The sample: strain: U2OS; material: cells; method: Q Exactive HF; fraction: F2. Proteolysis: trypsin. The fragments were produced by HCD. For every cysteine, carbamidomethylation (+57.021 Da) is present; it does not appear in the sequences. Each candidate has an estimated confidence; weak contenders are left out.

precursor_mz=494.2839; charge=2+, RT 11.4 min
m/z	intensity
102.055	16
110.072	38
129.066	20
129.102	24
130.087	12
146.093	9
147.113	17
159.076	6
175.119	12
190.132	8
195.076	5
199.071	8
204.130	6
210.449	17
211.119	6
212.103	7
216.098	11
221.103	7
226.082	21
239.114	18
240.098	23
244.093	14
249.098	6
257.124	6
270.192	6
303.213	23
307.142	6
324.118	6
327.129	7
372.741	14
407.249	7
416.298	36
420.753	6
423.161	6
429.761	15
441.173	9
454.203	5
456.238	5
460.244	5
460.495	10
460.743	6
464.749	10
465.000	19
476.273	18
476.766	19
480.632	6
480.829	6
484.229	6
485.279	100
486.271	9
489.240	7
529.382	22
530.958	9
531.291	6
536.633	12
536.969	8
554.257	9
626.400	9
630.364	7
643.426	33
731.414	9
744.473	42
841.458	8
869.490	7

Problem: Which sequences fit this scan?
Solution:
- ENTNIIRK (very high)

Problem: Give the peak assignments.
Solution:
485.279  precursor-H2O^2
744.473  y6
416.298  y3
643.426  y5
129.102  y1-H2O
303.213  y2
529.382  y4
226.082  b2-H2O
147.113  y1
102.055  a1
429.761  y7^2
244.093  b2
372.741  y6^2
130.087  y1-NH3
216.098  a2
441.173  b4-H2O
626.400  y5-NH3
554.257  b5-H2O
841.458  b7
327.129  b3-H2O
420.753  y7-H2O^2
270.192  int. IR

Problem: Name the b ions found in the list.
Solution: b2 and b7.

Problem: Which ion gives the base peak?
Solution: m/z 485.279 = precursor-H2O^2; the whole peptide after loss of water.